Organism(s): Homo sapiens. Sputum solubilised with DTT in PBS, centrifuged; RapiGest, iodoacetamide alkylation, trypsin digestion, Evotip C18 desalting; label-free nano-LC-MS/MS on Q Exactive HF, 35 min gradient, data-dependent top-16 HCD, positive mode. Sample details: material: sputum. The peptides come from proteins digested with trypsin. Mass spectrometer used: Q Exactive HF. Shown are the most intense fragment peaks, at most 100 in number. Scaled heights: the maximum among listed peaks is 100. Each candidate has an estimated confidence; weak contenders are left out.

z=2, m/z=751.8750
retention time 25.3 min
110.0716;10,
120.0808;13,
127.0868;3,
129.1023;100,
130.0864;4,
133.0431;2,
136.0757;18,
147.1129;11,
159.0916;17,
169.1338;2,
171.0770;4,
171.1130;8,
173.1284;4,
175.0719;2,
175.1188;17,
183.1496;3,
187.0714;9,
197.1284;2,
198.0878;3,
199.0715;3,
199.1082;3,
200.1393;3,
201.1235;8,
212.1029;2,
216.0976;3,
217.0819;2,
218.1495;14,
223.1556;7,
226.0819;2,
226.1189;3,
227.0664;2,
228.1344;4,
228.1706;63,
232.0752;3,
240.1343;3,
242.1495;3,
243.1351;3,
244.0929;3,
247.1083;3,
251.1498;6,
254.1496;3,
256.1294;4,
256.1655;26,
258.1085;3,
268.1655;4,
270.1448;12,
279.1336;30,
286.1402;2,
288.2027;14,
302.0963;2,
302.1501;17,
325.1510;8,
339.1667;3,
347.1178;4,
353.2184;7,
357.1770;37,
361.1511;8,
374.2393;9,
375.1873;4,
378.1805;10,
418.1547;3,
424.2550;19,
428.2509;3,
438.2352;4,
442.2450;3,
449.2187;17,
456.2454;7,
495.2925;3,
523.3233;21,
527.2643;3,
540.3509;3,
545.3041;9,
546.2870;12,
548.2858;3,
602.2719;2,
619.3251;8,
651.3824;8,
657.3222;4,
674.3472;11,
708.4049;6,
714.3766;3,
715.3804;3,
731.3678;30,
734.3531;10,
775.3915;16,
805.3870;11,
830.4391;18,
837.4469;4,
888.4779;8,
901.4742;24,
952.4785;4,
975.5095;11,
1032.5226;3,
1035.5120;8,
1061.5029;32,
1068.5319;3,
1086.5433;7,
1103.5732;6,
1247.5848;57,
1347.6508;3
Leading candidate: (+57.02)-VVWC(+57.02)AVGEQELR
Est. probability: 65%
Measured neutral mass: 1501.735 Da
Fragment ions: 175.1188 y1; 288.2027 y2; 545.3041 y4; 674.3472 y5; 731.3678 y6; 830.4391 y7; 901.4742 y8; 1061.5029 y9; 1247.5848 y10; 256.1655 b2; 442.2450 b3; 602.2719 b4; 657.3222 y5-NH3; 129.1023 a1; 228.1706 a2; 171.1130 internal AV; 187.0714 internal GE; 228.1344 internal AVG; 232.0752 internal C(+57.02)A; 243.1351 internal EL; 258.1085 internal EQ; 286.1402 internal VGE; 347.1178 internal WC(+57.02); 357.1770 internal AVGE; 418.1547 internal WC(+57.02)A; 133.0431 immonium C(cam); 159.0916 immonium W